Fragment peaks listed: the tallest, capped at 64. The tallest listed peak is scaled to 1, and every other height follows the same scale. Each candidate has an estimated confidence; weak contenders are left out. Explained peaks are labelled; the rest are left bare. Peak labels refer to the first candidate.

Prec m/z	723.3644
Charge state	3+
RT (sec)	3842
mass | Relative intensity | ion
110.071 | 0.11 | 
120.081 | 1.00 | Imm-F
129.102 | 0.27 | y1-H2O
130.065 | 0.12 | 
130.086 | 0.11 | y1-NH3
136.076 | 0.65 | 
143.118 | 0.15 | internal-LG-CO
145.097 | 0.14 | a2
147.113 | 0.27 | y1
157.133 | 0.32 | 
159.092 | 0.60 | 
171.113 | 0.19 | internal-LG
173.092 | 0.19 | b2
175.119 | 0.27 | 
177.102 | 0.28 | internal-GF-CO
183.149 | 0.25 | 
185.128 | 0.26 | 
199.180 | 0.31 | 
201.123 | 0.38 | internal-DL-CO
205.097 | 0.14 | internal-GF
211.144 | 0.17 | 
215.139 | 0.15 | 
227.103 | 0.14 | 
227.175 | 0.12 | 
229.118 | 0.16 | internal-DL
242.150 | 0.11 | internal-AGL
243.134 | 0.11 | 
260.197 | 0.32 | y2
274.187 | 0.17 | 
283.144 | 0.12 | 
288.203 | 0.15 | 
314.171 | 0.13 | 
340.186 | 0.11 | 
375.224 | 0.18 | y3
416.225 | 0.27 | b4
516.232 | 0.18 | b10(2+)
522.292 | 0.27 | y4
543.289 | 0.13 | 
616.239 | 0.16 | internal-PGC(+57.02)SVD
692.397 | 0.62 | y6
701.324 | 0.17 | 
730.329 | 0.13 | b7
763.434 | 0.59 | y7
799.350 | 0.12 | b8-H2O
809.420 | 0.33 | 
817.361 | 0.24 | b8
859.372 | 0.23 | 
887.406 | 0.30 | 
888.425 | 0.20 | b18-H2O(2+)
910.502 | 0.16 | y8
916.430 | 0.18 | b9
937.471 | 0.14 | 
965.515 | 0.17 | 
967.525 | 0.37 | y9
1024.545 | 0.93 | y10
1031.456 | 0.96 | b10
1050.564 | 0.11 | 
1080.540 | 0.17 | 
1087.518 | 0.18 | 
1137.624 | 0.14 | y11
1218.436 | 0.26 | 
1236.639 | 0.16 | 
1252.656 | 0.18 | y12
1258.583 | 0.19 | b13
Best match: ATSRPGC(+57.02)SVDLGGFAGLFDLK [almost certain, 99%]
Mods: carbamidomethylation on C7 | Calculated mass: 2167.0732 Da | Bond coverage: 15 of 20 | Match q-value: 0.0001 | Protein: Trifunctional purine biosynthetic protein adenosine-3 (Gart, Q64737) | Position in protein: 460-480 | Species: Mus musculus | Precursor neutral mass: 2167.071 Da

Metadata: organism=Mus musculus. The study maps proteins near the Toxoplasma gondii parasitophorous vacuole membrane in infected mouse bone marrow-derived dendritic cells primed in different ways (unprimed, Pam3CSK4, IFN gamma, IFN gamma plus Pam3CSK4). Vacuole membrane regions or GBP2-positive vacuole regions were photo-biotinylated by AutoSTOMP, enriched and identified by label-free proteomics. Only one run is deposited here. Conditions of this sample: strain: T. gondii ME49 expressing GFP and luciferase; material: bone marrow-derived dendritic cells; treatment: Toxoplasma gondii infection; time: 2 h post-infection. The protein sample was treated with trypsin for digestion. Acquired on Q Exactive HF with HCD.